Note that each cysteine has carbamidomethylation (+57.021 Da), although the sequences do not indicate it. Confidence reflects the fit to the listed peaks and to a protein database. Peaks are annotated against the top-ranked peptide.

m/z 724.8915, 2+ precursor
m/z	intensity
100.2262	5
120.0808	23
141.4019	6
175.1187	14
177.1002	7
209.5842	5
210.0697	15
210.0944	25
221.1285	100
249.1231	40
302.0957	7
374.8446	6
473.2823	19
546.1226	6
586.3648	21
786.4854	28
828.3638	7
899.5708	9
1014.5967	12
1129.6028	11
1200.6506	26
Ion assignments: 175.12 y1, 473.28 y5, 586.36 y6, 786.49 y8, 899.57 y9, 1014.60 y10, 1129.60 y11, 1200.65 y12, 249.12 b2, 221.13 a2, 302.10 internal ADD, 120.08 F immonium
Leading candidate: TFADDLSIIGGLAR
ID confidence: 99%
Competing matches: nothing close
Modified residues: none | Theoretical neutral mass: 1447.7671 Da | Explained intensity: 79% | Bond coverage: 8 of 13 | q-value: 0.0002 | Protein match: Acetyl-coenzyme A carboxylase carboxyl transferase subunit alpha (accA, Q0KCA7) | Protein's organism: Cupriavidus necator | Measured neutral mass: 1447.768 Da | Order taken from the database: T1-F2, S7-I8, G10-A13

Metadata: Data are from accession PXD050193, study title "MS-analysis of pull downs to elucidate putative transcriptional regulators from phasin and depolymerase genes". The sample material stems from Cupriavidus necator H16. Conditions of this sample: strain: Re2058/pCB113 (derived from H16); material: promoter pull-down eluate from crude protein extract; medium: mineral salts medium with canola oil and urea; treatment: promoter DNA pull-down. Digestion protease: trypsin. Run on Q Exactive HF. These are deconvoluted peaks, so an ion of higher charge, the precursor included, can appear at its 1+ m/z.